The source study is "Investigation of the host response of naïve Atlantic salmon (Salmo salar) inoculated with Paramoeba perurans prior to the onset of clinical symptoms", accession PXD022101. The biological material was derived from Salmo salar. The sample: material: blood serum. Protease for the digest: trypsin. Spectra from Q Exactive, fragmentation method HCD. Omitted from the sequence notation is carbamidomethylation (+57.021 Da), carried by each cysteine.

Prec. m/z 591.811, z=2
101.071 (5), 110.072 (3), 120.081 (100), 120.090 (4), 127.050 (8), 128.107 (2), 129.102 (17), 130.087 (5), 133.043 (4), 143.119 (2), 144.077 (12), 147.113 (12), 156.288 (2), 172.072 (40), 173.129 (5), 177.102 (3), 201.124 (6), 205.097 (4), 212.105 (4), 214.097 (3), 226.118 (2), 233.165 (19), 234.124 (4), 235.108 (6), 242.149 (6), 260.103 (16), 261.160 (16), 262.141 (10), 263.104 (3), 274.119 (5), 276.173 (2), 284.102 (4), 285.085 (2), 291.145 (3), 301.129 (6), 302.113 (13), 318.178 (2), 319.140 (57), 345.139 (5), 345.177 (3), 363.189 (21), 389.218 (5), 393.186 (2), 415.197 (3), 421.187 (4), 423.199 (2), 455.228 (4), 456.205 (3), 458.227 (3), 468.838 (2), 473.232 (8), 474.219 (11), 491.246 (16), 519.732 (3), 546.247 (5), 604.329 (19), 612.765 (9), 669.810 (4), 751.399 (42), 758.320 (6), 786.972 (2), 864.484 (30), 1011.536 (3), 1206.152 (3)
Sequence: NGFLFIQTDK 99%
Mods: none
Formula: C55H83N13O16
Theoretical neutral mass: 1181.6081 Da
Matched intensity: 78%
Bond coverage: 8 of 9
Protein: Complement C5 isoform X1 (c5, A0A1S3PRG9)
Location: 122-131
Organism: Salmo salar
Interpreted peaks:
- 101.07: Q immonium
- 120.08: F immonium
- 129.10: y1-H2O
- 130.09: y1-NH3
- 144.08: a2
- 147.11: y1
- 172.07: b2
- 177.10: internal-GF-CO
- 205.10: internal-GF
- 233.17: internal-FL-CO
- 242.15: internal-IQ
- 261.16: internal-FL
- 262.14: y2
- 291.15: a3
- 301.13: b3-H2O
- 302.11: b3-NH3
- 319.14: b3
- 345.14: internal-QTD
- 345.18: y3-H2O
- 363.19: y3
- 389.22: internal-FIQ
- 415.20: b4-NH3
- 458.23: internal-IQTD
- 473.23: y4-H2O
- 474.22: y4-NH3
- 491.25: y4
- 604.33: y5
- 751.40: y6
- 864.48: y7